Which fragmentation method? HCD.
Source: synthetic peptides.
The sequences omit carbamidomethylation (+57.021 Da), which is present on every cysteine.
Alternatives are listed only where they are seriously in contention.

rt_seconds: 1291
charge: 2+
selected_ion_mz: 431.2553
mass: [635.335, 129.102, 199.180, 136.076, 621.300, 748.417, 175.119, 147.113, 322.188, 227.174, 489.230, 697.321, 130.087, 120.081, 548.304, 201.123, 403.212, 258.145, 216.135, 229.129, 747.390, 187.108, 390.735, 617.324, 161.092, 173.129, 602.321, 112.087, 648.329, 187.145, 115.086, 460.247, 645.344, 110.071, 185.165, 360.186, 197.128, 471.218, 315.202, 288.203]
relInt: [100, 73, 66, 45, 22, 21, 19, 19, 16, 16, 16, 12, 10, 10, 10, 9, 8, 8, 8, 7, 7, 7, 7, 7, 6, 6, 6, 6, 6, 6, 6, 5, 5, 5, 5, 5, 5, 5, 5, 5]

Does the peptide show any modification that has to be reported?
Modifications to report: none.

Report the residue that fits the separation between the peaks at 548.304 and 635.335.
With a residue mass of 87.032, serine (S) matches the gap of 87.031.

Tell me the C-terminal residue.
The residue is lysine (K).

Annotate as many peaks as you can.
y6 at 635.34; y1-H2O at 129.10; a2 at 199.18; y7 at 748.42; y1 at 147.11; b2 at 227.17; y1-NH3 at 130.09; y5 at 548.30; internal LS at 201.12; y2-H2O at 258.15; internal SK at 216.14; y6-H2O at 617.32; internal LS-CO at 173.13; internal SGSK at 360.19

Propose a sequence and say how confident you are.
LLSGSKEK
Confidence in the match: confident, 99%
Runners-up: nothing close

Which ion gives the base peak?
What appears at m/z 635.335 is y6, namely the last 6 residues (SGSKEK), charge 1+.

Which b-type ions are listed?
b2.